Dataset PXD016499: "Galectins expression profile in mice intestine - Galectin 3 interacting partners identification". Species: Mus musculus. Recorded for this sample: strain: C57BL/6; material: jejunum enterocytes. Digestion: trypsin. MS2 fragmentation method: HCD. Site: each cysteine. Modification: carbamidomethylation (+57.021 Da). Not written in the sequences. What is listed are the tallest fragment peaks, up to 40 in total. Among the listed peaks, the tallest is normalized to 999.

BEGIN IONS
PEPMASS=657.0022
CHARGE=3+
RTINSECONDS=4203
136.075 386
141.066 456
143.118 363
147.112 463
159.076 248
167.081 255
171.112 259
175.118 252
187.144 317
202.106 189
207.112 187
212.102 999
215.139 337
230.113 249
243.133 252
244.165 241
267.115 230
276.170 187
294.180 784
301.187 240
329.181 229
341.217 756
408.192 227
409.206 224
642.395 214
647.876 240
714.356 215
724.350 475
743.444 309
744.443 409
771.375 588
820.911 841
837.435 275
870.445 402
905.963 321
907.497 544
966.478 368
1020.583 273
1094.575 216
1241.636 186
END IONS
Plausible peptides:
1. GTAVVNGEFKELSLDDFK 0.99
Modified residues: none; Calculated mass: 1967.9840 Da; Mass error: +0.4 ppm; Neutral mass: 1967.985 Da
Fragment matches:
141.066: b2-18
143.118: int(AV-28)
147.112: y1
159.076: b2
171.112: int(AV)
212.102: b3-18
215.139: int(EL-28)
230.113: b3
243.133: int(EL)
276.170: y2-18
294.180: y2
301.187: a4
329.181: b4
409.206: y3
714.356: y12(2+)
724.350: y6
771.375: y13(2+)
820.911: y14(2+)
837.435: y7
870.445: y15(2+)
905.963: y16(2+)
966.478: y8
1094.575: y9
1241.636: y10